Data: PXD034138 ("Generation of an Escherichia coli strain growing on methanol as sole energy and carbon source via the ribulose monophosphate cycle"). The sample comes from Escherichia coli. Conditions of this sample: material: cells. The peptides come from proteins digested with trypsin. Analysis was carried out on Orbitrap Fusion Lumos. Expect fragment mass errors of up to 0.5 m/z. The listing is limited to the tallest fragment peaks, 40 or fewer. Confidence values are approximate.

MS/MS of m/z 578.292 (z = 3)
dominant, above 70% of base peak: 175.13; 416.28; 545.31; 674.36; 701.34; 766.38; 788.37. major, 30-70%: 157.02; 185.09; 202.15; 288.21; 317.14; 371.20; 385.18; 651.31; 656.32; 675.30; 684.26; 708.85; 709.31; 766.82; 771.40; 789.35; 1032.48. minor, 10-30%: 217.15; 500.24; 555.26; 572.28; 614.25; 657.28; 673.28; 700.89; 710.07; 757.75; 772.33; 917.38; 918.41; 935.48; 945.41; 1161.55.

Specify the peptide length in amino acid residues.
Residues: 14.

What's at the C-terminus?
R (arginine).

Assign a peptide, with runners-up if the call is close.
#1 SNDVREPFNEEKLR: 99%

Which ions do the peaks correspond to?
157.02 = y1-H2O+ | 175.13 = y1+ | 185.09 = b2-NH3+ | 202.15 = b2+ | 288.21 = y2+ | 317.14 = b3+ | 416.28 = y3+ | 545.31 = y4+ | 555.26 = b5-NH3+ | 572.28 = b5+ | 673.28 = a6+ | 674.36 = y5+ | 675.30 = y5+ isotope | 684.26 = b6-NH3+ | 701.34 = b6+ | 708.85 = y11++ | 766.38 = y12++ | 788.37 = y6+ | 789.35 = y6+ isotope | 918.41 = y7-NH3+ | 935.48 = y7+ | 945.41 = b8+ | 1032.48 = y8+ | 1161.55 = y9+

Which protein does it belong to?
Transcriptional repressor NrdR (nrdR, P0A8D2), residues 54 to 67.